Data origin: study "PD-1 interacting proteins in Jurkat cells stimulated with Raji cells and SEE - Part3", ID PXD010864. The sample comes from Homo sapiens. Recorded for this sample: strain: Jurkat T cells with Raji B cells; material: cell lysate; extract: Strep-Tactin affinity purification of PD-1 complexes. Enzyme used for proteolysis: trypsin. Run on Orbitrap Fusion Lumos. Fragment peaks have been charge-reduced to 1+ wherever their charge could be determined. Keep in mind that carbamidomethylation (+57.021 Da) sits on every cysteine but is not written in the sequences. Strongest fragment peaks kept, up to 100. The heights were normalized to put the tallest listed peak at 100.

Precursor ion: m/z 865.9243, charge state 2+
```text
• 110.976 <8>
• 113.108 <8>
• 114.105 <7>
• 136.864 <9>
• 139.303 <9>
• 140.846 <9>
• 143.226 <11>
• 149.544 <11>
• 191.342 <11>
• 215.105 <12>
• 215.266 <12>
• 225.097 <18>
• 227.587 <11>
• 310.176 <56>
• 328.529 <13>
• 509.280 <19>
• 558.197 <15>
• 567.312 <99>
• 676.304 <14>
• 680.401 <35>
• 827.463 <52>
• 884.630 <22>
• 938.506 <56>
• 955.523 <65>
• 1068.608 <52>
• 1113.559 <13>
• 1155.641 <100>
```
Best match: EAGGNM(+15.99)SIQFLGTVYK
How sure: 90%
Also possible: none close
Calculated mass: 1729.8345 Da; Error: -0.3 ppm; Bond coverage: 7 of 15; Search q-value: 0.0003; Protein: Propionyl-CoA carboxylase alpha chain, mitochondrial (PCCA, P05165); Location: 620-635; Species: Homo sapiens; Neutral mass: 1729.834 Da; Order taken from the database: E1-M6, G12-V14, Y15-K16
Fragment annotation:
1155.641  y10
567.312  y5
955.523  y8
310.176  y2
1068.608  y9
827.463  y7
680.401  y6
558.197  b6-H2O